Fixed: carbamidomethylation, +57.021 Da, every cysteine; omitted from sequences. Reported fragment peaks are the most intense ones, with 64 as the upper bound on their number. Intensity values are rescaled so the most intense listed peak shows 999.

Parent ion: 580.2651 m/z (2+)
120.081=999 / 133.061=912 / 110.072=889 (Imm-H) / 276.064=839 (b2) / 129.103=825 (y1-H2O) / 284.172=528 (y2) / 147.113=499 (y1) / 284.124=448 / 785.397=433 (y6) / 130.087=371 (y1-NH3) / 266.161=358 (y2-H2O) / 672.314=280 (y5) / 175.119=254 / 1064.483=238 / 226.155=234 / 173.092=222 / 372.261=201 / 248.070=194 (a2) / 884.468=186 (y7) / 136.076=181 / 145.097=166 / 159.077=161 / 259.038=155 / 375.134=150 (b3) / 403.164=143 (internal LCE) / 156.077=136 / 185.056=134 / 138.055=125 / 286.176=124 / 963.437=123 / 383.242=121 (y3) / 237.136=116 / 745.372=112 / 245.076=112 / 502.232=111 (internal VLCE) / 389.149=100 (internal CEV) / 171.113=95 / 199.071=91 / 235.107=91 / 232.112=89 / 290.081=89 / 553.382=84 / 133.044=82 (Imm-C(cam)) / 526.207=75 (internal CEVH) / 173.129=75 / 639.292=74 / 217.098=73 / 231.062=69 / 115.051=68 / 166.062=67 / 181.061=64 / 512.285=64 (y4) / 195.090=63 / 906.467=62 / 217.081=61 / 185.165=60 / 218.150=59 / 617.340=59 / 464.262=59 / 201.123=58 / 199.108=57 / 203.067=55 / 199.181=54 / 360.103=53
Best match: DCVLCEVHK
Assignment confidence: secure
PTMs: only the fixed ones
Elemental formula: C47H78N14O16S2
Intensity explained: 48%
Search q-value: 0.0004
Precursor neutral mass: 1158.516 Da
Order not fixed by the main ion series: D1-C2

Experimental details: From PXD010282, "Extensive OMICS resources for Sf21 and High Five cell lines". Species in the dataset: Spodoptera frugiperda and Trichoplusia ni. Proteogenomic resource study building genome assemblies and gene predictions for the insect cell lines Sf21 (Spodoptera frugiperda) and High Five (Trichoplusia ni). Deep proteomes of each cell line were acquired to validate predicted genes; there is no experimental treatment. Sample conditions: strain: Sf21; material: cells; extract: tryptic peptides, high pH reversed-phase prefractionated; method: MaxQuant Andromeda peak list, HCD FTMS. Digestion was done with trypsin. Fragment peaks have been charge-reduced to 1+ wherever their charge could be determined.